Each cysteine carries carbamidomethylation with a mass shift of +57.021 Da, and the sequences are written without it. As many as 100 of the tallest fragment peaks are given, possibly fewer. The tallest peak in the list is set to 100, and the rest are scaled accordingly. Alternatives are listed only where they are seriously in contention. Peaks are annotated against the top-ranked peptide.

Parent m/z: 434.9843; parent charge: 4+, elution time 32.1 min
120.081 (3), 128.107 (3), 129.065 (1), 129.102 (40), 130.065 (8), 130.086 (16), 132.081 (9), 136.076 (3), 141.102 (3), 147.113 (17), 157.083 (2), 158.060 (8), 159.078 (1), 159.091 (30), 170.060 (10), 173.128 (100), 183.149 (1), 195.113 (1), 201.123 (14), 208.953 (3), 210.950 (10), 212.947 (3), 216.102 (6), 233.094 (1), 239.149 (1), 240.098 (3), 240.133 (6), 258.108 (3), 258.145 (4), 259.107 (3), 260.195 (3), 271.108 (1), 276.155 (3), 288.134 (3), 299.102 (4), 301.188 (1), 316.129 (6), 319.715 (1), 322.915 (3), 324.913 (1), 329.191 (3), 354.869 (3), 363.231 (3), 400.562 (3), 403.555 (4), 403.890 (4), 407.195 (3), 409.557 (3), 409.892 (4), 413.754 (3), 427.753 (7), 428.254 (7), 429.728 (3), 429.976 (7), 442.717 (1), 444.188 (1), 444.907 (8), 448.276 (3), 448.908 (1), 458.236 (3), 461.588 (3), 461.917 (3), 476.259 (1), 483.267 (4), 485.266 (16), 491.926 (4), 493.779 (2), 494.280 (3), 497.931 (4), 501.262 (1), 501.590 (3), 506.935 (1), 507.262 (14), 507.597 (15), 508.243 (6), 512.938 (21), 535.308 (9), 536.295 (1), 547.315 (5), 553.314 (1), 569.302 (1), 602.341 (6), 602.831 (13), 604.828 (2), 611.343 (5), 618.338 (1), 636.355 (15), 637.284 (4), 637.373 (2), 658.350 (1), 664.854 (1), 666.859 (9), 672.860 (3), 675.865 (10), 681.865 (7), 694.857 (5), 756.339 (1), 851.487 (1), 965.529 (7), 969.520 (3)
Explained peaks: 147.113 is y1+, 260.195 is y2+, 448.276 is y4+, 535.308 is y5+, 636.355 is y6+, 851.487 is y8+, 965.529 is y10+, 483.267 is y10++, 547.315 is y11++, 611.343 is y12++, 675.865 is y13++, 512.938 is y14+++, 201.123 is b2+, 129.102 is y1-H2O+, 130.086 is y1-NH3+, 602.341 is y12-H2O++, 602.831 is y12-NH3++, 666.859 is y13-H2O++, 173.128 is a2+, 240.098 is int. EQ-H2O, 258.108 is int. EQ, 288.134 is int. WE-CO, 316.129 is int. WE, 444.188 is int. WEQ, 159.091 is imm W
Best candidate: SLWEQKGGSKTSSTIK (confidence 99%)
Modified residues: none
Theoretical neutral mass: 1735.9105 Da
Precursor error: -1.4 ppm
Explained intensity: 55%
Bonds covered: 11 of 15
Organism: Homo sapiens
Neutral mass: 1735.908 Da
Order not fixed by the main ion series: S1-L2, S9-K10, S13-T14

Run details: Sample from Homo sapiens. Protein digestion was performed with trypsin. Method used for fragmentation: HCD.